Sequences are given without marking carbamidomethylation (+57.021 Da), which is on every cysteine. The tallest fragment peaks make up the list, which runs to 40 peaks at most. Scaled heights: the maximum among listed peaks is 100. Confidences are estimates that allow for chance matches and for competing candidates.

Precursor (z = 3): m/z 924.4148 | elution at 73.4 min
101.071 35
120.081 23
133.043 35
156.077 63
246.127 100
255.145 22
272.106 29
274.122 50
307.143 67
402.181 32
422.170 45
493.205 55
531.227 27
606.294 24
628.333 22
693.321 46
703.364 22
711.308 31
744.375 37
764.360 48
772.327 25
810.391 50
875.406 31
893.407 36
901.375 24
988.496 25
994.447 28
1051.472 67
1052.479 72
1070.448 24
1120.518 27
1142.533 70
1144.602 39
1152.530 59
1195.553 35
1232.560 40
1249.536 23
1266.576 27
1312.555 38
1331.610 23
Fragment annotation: 101.071 = Imm-Q; 120.081 = Imm-F; 133.043 = Imm-C(cam); 307.143 = y2; 422.170 = y3; 493.205 = y4; 606.294 = y5; 693.321 = y6; 744.375 = b8; 764.360 = y7; 875.406 = b9; 893.407 = y8; 988.496 = b10; 994.447 = y9; 1051.472 = y10; 1052.479 = y10+i; 1152.530 = y11; 1232.560 = b12; 1312.555 = y12; 1331.610 = b13
ID: FGQGSGPIMLDEVQCTGTEASLADCK [0.99]
Elemental formula: C114H183N31O43S3 | Calculated monoisotopic mass: 2770.2248 Da | Error: -0.8 ppm | Backbone bonds with an ion: 16 of 25 | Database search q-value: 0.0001 | Protein's organism: Homo sapiens

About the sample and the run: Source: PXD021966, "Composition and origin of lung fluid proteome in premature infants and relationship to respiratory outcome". organism=Homo sapiens. Conditions of this sample: material: tracheal aspirate; clinical group: intubated premature infant with lung injury. Enzymatic digestion was performed using trypsin. Peptides were fragmented with HCD and the spectra were recorded on Q Exactive.